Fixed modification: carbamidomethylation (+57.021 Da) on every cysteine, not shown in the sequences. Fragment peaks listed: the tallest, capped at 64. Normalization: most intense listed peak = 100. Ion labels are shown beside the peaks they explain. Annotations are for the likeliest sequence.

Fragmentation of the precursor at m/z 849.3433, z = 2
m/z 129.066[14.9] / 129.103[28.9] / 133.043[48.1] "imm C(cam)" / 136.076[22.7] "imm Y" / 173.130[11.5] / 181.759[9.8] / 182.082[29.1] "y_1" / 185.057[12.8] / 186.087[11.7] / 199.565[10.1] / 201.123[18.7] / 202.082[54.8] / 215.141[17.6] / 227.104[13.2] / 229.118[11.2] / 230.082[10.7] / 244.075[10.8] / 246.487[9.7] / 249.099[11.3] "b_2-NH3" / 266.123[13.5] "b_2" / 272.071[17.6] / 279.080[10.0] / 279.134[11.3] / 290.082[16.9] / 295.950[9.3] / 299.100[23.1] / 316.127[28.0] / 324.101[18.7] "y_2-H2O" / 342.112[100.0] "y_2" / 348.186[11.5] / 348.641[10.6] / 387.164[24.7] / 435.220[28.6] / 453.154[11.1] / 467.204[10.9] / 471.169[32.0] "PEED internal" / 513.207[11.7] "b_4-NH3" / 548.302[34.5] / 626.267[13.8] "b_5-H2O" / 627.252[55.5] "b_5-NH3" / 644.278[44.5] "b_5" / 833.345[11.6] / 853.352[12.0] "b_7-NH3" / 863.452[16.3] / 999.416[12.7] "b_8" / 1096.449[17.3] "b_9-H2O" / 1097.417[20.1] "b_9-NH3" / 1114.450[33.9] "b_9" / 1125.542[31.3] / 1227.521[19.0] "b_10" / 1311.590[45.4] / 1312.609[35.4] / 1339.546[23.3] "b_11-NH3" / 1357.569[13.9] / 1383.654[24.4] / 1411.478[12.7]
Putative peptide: QHTYNPEEDLECY
Estimated probability: 99%
Formula: C72H100N18O28S
Calculated monoisotopic mass: 1696.6675 Da
Error: +2.7 ppm
Matched intensity: 44%
Bonds covered: 7 of 12
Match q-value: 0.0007
Species: Danio rerio
Observed mass: 1696.672 Da
Order taken from the database: Q1-H2, T3-N5, P6-E8

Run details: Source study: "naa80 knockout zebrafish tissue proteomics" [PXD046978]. The sample is from Danio rerio. The proteins were cleaved with trypsin. Instrument used: Orbitrap Exploris 480. Fragmentation used: HCD.